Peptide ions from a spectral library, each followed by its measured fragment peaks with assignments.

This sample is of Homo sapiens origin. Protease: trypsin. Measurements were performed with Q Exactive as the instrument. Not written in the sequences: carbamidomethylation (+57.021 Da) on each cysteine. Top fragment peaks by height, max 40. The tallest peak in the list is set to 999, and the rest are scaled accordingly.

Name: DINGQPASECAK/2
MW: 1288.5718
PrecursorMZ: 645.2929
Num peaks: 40
147.11 10 y1
172.07 33 internal NG
175.12 10
189.10 43
201.12 266 a2
218.15 10 y2
229.12 87 b2
249.10 21
266.08 13
282.12 11
283.10 34
300.13 77 internal NGQ
343.16 47 b3
350.15 21
378.18 71 y3
398.13 12
400.18 57 b4
415.16 19
417.21 35
482.24 15
507.22 37 y4
594.26 69 y5
625.29 25 b6
626.30 45
629.29 17
665.29 32 y6
704.36 11
744.33 23 y7-H2O
759.38 20
762.34 999 y7
810.38 15
832.91 14
873.38 46 y8-NH3
939.42 13
947.42 86 y9
1044.44 28 y10-NH3
1061.47 52 y10
1062.46 39
1064.48 21
1292.61 43
Probability: 99%